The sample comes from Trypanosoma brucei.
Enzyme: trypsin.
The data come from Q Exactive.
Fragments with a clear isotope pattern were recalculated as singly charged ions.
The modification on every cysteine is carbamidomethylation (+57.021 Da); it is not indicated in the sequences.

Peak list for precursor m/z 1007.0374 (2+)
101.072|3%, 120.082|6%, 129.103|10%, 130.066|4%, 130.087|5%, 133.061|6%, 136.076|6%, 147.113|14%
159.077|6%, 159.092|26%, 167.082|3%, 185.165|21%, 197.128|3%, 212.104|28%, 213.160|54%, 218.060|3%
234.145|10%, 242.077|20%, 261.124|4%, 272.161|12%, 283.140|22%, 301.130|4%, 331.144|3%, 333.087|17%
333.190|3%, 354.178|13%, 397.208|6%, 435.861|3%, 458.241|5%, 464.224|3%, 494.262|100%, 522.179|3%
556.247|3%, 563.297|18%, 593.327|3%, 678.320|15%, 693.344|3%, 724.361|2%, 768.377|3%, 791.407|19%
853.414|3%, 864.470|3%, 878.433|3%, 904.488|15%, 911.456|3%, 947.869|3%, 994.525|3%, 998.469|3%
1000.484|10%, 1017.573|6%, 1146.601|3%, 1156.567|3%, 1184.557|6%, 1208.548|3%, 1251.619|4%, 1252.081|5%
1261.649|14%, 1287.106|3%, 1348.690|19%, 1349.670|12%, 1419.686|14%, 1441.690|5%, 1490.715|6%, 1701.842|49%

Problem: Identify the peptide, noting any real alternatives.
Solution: IVVPNAASDELLLDVMSAR
Estimated confidence: 0.99

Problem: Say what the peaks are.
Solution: a2 = 185.165, b2 = 213.160, PNA internal = 283.140, y3 = 333.190, PNAA internal = 354.178, y4 = 464.224, y5 = 563.297, y6 = 678.320, y7 = 791.407, y8 = 904.488, y9 = 1017.573, y10 = 1146.601, y11 = 1261.649, y12 = 1348.690, y16 = 1701.842

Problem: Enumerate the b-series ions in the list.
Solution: b2.